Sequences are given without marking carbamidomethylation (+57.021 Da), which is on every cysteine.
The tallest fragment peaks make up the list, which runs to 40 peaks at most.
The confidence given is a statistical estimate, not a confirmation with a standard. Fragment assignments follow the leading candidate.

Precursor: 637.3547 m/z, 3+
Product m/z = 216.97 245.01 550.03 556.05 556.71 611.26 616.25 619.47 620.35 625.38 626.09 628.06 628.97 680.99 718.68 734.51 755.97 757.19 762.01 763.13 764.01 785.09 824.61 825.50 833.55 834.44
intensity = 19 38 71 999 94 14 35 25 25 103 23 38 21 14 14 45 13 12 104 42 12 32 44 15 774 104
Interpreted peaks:
m/z 734.51: y14^2
m/z 785.09: y15^2
m/z 833.55: y16^2
m/z 556.05: y16^3
m/z 245.01: b2
m/z 824.61: y16-H2O^2
Suggested sequence: DEPTGEVLSLVGK(+4.03)LEGTR(+6.02), probability 0.60

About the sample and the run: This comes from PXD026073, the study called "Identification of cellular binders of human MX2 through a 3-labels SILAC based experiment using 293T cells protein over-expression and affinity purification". The sample was prepared from Homo sapiens. Experimental condition: strain: 293T; material: cell lysate; extract: streptavidin affinity purification. Digestion protease: trypsin. The experiment used LTQ Orbitrap Velos as its mass spectrometer. Expect fragment mass errors of up to 0.5 m/z.